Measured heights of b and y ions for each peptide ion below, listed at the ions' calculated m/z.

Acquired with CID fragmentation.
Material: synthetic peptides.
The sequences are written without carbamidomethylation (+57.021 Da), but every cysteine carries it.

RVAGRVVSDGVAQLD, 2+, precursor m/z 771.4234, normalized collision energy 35
384.235 1 b(4)
413.256 3 b(8)^2
470.770 100 b(9)^2
499.281 2 b(10)^2
540.336 4 b(5)
548.815 6 b(11)^2
584.333 3 b(12)^2
602.314 8 y(6)
608.320 1 y(12)^2
639.405 8 b(6)
643.839 2 y(13)^2
648.363 17 b(13)^2
693.373 1 y(14)^2
704.905 29 b(14)^2
717.341 3 y(7)
738.473 13 b(7)
940.532 25 b(9)
1215.633 1 y(12)
1286.670 1 y(13)
1385.738 2 y(14)

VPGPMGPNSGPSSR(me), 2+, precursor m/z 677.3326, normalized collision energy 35
408.204 2 y(8)^2
436.715 2 y(9)^2
460.251 3 y(4)
482.243 3 b(5)
502.235 1 y(10)^2
517.273 6 y(5)
539.265 4 b(6)
550.761 21 y(11)^2
579.272 36 y(12)^2
604.305 5 y(6)
627.798 100 y(13)^2
718.348 1 y(7)
750.360 1 b(8)
815.401 18 y(8)
872.422 23 y(9)
894.414 1 b(10)
1003.463 4 y(10)
1100.515 3 y(11)
1157.537 14 y(12)

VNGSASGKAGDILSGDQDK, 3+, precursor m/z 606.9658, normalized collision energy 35
214.119 8 b(2)
253.116 4 y(4)^2
381.685 12 y(7)^2
429.209 8 b(5)
438.227 8 y(8)^2
472.725 8 b(11)^2
505.225 4 y(4)
516.241 8 b(6)
529.267 31 b(12)^2
562.247 46 y(5)
585.809 35 b(13)^2
629.325 15 b(14)^2
649.279 77 y(6)
652.328 15 y(13)^2
695.844 31 y(14)^2
715.350 4 b(16)^2
731.363 38 y(15)^2
762.363 35 y(7)
772.395 69 b(9)
774.879 27 y(16)^2
803.389 100 y(17)^2
836.892 4 b(18)^2
860.411 27 y(18)^2
875.447 4 y(8)
944.443 8 b(11)
1057.527 4 b(12)

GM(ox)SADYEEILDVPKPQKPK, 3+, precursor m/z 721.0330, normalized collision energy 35
205.064 1 b(2)
292.096 2 b(3)
363.133 2 b(4)
411.763 2 y(7)^2
461.298 4 y(8)^2
478.160 2 b(5)
518.811 3 y(9)^2
575.353 4 y(10)^2
597.372 2 y(5)
631.895 3 y(11)^2
641.224 4 b(6)
696.417 10 y(12)^2
760.938 14 y(13)^2
822.520 4 y(7)
842.469 16 y(14)^2
899.983 42 y(15)^2
921.588 2 y(8)
935.501 40 y(16)^2
959.467 2 b(17)^2
979.017 100 y(17)^2
1007.993 1 b(18)^2
1012.393 2 b(9)
1036.615 1 y(9)
1240.504 1 b(11)

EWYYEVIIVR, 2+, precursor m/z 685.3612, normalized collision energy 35
274.187 30 y(2)
300.216 4 y(5)^2
316.129 11 b(2)
387.271 91 y(3)
446.269 4 y(7)^2
479.193 13 b(3)
500.355 100 y(4)
527.800 26 y(8)^2
599.424 83 y(5)
620.840 17 y(9)^2
642.256 43 b(4)
728.466 76 y(6)
771.298 11 b(5)
870.367 15 b(6)
891.530 67 y(7)
983.451 15 b(7)
1054.593 46 y(8)
1096.535 9 b(8)
1195.603 11 b(9)
1240.672 13 y(9)

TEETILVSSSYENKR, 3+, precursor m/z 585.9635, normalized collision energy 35
231.098 15 b(2)
360.140 3 b(3)
442.217 2 y(7)^2
461.188 2 b(4)
485.733 9 y(8)^2
535.267 10 y(9)^2
546.299 2 y(4)
574.272 14 b(5)
591.809 4 y(10)^2
648.351 9 y(11)^2
698.875 20 y(12)^2
709.363 1 y(5)
763.396 100 y(13)^2
796.395 1 y(6)
827.918 9 y(14)^2
970.459 2 y(8)

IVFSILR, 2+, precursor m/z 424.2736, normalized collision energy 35
213.160 34 b(2)
288.203 3 y(2)
318.197 3 y(5)^2
360.228 4 b(3)
401.287 2 y(3)
447.260 1 b(4)
488.319 7 y(4)
635.388 100 y(5)
734.456 2 y(6)

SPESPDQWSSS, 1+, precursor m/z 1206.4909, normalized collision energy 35
466.193 2 y(4)
594.252 2 y(5)
613.246 15 b(6)
741.305 24 b(7)
806.332 100 y(7)
893.364 71 y(8)
927.384 85 b(8)
1014.416 37 b(9)
1022.406 18 y(9)
1101.448 42 b(10)
1119.459 7 y(10)

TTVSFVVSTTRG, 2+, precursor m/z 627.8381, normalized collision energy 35
232.140 3 y(2)
333.188 9 y(3)
389.203 3 b(4)
434.236 21 y(4)
521.268 42 y(5)
526.790 6 y(10)^2
536.271 9 b(5)
590.322 100 b(11)^2
620.336 15 y(6)
635.340 3 b(6)
719.405 30 y(7)
734.408 12 b(7)
821.440 6 b(8)
866.473 12 y(8)
953.505 18 y(9)
1052.573 9 y(10)